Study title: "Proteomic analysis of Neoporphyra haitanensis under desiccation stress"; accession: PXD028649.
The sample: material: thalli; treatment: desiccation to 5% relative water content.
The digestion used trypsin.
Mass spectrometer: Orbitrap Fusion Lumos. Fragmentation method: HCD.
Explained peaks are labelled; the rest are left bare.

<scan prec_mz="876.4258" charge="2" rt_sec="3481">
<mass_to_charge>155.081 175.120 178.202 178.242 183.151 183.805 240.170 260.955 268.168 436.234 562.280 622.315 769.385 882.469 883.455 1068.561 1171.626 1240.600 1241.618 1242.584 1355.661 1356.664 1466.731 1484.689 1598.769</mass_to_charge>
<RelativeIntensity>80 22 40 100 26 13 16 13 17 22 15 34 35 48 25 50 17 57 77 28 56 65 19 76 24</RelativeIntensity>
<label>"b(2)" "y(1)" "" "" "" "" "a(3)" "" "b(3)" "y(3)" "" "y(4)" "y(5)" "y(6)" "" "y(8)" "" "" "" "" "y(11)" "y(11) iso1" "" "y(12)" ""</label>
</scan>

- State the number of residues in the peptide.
  Length: 15 residues.

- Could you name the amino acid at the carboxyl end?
  Arginine (R)

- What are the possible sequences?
  GPIEDGDSVLFWNFR
Confidence in the match: firm

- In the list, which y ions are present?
  y1, y3, y4, y5, y6, y8, y11 and y12.

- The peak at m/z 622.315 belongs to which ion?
  m/z: 622.315 | Ion: y(4) | Description: the last 4 residues (WNFR), charge 1+

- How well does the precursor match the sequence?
  +3.2 ppm, based on a calculated m/z of 876.4230.

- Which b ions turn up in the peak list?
  b2 and b3.